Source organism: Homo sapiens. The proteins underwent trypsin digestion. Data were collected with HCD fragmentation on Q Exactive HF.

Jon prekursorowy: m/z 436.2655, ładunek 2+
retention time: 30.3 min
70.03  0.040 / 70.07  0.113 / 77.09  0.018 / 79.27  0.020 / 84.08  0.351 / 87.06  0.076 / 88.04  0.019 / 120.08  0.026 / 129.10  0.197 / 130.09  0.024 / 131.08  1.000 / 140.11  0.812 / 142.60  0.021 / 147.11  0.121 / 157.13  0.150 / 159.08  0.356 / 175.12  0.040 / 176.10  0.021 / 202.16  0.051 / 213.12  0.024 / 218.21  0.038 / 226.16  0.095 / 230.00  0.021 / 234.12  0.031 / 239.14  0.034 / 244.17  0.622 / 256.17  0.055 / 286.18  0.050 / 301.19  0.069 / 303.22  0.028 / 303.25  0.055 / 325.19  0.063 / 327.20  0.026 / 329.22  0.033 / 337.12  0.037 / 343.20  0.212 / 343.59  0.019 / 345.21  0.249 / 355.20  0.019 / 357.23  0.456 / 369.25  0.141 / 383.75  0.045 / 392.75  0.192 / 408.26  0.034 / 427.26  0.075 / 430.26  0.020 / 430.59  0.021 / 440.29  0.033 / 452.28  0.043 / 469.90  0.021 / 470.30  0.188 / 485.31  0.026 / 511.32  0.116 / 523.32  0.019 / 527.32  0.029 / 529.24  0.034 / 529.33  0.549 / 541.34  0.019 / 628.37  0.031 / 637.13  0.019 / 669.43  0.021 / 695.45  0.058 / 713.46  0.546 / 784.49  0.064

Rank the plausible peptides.
SAK[Propionyl]K[Propionyl]TPK
Probability correct: 0.90

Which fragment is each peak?
147.11 -> y1+, 244.17 -> y2+, 345.21 -> y3+, 529.33 -> y4+, 713.46 -> y5+, 357.23 -> y5++, 784.49 -> y6+, 392.75 -> y6++, 159.08 -> b2+, 343.20 -> b3+, 527.32 -> b4+, 628.37 -> b5+, 129.10 -> y1-H2O+, 130.09 -> y1-NH3+, 226.16 -> y2-H2O+, 327.20 -> y3-H2O+, 511.32 -> y4-H2O+, 256.17 -> y4-H2O++, 695.45 -> y5-H2O+, 383.75 -> y6-H2O++, 325.19 -> b3-H2O+, 131.08 -> a2+, 427.26 -> precursor-H2O++, 286.18 -> K[Propionyl]T internal, 369.25 -> K[Propionyl]K[Propionyl] internal, 440.29 -> AK[Propionyl]K[Propionyl] internal, 452.28 -> K[Propionyl]K[Propionyl]T-H2O internal, 470.30 -> K[Propionyl]K[Propionyl]T internal, 541.34 -> AK[Propionyl]K[Propionyl]T internal, 70.07 -> imm(P), 84.08 -> imm(K-NH3)

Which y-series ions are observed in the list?
y1, y2, y3, y4, y5 and y6.